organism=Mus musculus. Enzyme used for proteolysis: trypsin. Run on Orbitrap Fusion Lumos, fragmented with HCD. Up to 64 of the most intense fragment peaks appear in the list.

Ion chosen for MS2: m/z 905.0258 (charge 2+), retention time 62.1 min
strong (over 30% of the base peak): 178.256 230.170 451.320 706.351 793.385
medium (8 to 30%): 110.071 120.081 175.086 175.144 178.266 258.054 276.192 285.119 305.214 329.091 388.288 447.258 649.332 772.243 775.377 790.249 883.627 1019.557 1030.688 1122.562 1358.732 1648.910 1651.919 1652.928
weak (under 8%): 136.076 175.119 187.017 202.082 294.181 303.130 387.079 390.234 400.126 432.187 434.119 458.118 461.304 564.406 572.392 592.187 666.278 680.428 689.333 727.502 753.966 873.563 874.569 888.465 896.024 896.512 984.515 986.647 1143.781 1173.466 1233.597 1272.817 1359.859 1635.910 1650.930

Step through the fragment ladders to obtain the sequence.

The precursor ion at m/z 905.0258 carries charge 2+, so its neutral mass is 1808.037 Da.

y ladder, read from the C-terminal end, beginning with water plus a proton (19.018):
y1 451.320: +432.302 = K(+304.21)
y2 883.627: +432.307 = K(+304.21)
y3 1030.688: +147.061 = F
y4 1143.781: +113.093 = L/I
y5 1272.817: +129.036 = E
y6 1359.859: +87.042 = S
Delta mass, final y ion to intact peptide (MH+): 449.19 = an open gap

Starting from a proton (1.007), the b series reads from the N-terminus:
b2 202.082: +201.075 = a mass that would fit N + S
b3 303.130: +101.048 = T
b? 666.278: +363.148 = an open gap
b? 1358.732: +692.454 = an open gap
MH+ minus water minus the last b ion: 432.30 = K(+304.21)

b 303.130 plus y 1359.859 differs from the neutral mass plus two protons by 147.06 = F

These singly charged ions give only part of the sequence: [gap 201.075]TFSELFK(+304.21)K(+304.21). Each L may be isoleucine.

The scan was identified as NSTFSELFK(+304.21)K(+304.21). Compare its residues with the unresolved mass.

The gap of 201.075 is NS, calculated 201.075.
The peptide's calculated mass is 1808.033 Da.

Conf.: confident
Assignments: 120.081 -> Imm-F; 202.082 -> b(2); 285.119 -> b(3)-18; 303.130 -> b(3); 305.214 -> intact tag; 432.187 -> b(4)-18; 451.320 -> y(1); 666.278 -> b(6); 680.428 -> y(6)^2+; 753.966 -> y(7)^2+; 883.627 -> y(2); 896.024 -> precursor-18^2+; 896.512 -> precursor-17^2+; 1030.688 -> y(3); 1143.781 -> y(4); 1272.817 -> y(5); 1358.732 -> b(9); 1359.859 -> y(6)